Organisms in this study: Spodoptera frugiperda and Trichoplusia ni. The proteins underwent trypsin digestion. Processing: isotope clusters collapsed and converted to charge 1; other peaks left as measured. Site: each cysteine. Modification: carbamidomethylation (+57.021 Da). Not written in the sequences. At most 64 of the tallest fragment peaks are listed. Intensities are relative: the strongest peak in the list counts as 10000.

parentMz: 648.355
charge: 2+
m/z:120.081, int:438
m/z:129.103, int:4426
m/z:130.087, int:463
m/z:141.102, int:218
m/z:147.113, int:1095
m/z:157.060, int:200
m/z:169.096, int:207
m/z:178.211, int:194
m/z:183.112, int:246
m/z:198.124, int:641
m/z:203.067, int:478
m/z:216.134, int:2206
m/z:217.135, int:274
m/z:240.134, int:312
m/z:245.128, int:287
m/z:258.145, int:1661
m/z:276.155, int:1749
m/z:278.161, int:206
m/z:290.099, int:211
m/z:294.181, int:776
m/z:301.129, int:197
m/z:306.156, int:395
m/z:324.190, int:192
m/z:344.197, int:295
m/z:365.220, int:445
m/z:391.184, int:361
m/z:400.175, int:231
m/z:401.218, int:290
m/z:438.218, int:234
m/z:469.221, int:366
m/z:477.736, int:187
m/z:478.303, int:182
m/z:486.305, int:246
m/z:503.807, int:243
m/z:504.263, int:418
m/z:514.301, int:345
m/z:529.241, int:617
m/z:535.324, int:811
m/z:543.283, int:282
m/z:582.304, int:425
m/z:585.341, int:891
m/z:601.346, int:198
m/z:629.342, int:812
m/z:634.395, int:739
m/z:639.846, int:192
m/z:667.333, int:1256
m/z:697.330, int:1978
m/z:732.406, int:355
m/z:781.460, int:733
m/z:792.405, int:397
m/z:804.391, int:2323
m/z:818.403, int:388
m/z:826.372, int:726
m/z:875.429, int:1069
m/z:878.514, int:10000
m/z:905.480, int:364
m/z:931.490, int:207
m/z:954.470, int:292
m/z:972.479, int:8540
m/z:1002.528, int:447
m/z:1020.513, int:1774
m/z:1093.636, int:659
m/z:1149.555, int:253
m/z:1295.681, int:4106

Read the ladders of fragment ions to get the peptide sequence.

Precursor: m/z 648.355; charge: 2+; neutral mass: 1294.695 Da.

From a start of water plus a proton (19.018), the y ions read from the C-terminal end:
y1 147.113: +128.095 = K
y2 294.181: +147.068 = F
y3 365.220: +71.039 = A
y4 478.303: +113.083 = L/I
y5 535.324: +57.021 = G
y6 634.395: +99.071 = V
y7 781.460: +147.065 = F
y8 878.514: +97.054 = P
y10 1093.636: +215.122 = a gap that may be K + S (this step gives no order)
Spacing between the final y ion and MH+: 202.07 = a gap that may be A + M, or D + S (this step gives no order)

The b ions, taken from the N-terminus, build up from a proton (1.007):
b2 203.067: +202.060 = a gap that may be A + M, or D + S (this step gives no order)
b3 290.099: +87.032 = S
b? 818.403: +528.304 = residues left unassigned
b? 931.490: +113.087 = L/I
b? 1002.528: +71.038 = A
Last b ion to whole peptide (MH+, less water): 275.16 = a gap that may be F + K (this step gives no order)

Across the two ladders, b 290.099 to the complement of y 878.514: 128.10 = K

So far the sequence reads <gap 202.060>SKPFVGLAFK, with masses in place of the unread parts. Any L could be I.

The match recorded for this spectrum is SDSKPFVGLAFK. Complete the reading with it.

The gap of 202.060 is SD, calculated 202.059.
Peptide mass: 1294.692 Da (calculated).

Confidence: high
Identified fragments: 147.113 [y1]; 294.181 [y2]; 365.220 [y3]; 478.303 [y4]; 535.324 [y5]; 634.395 [y6]; 781.460 [y7]; 878.514 [y8]; 503.807 [y9^2]; 1093.636 [y10]; 203.067 [b2]; 290.099 [b3]; 818.403 [b8]; 931.490 [b9]; 1002.528 [b10]; 129.103 [y1-H2O]; 130.087 [y1-NH3]; 639.846 [prec-NH3^2]; 344.197 [int PFV]; 401.218 [int PFVG]; 514.301 [int PFVGL]; 585.341 [int PFVGLA]; 120.081 [F immonium]